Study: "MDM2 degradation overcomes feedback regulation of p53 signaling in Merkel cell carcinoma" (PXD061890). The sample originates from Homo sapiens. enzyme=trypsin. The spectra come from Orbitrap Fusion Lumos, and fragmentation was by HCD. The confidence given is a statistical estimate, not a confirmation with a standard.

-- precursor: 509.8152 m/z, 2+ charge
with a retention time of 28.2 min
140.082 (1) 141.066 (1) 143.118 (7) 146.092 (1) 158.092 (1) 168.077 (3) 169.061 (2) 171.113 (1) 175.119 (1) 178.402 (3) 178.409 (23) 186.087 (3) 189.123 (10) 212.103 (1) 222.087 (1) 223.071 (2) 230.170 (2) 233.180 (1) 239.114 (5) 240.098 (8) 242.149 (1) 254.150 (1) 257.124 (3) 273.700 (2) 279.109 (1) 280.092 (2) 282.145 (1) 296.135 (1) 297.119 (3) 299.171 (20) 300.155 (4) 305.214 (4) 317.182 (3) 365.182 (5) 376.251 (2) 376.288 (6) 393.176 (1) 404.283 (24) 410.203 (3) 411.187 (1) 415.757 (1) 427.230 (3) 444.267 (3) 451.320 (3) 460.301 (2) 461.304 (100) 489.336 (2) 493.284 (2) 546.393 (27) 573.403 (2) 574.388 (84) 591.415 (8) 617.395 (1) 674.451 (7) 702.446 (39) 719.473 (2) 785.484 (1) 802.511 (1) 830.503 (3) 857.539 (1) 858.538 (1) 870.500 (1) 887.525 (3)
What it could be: {"(tmtpro)-VGIQQGL": "90%", "(tmtpro)-VGIQQGI": "5%"}
Calculated mass: 1017.6143 Da | Error: +1.5 ppm | Backbone bonds with an ion: 6 of 6 | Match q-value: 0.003 | Peptide ends: one end was not made by the enzyme | Order taken from the database: none
Explained peaks, assuming the first:
mz,ion
189.123,y2
317.182,y3
404.283,b1
461.304,b2
574.388,b3
702.446,b4
830.503,b5
887.525,b6
171.113,y2-H2O
299.171,y3-H2O
300.155,y3-NH3
427.230,y4-H2O
870.500,b6-NH3
376.288,a1
546.393,a3
674.451,a4
802.511,a5
158.092,int QG-CO
186.087,int QG
242.149,int IQ
257.124,int QQ
305.214,intact tag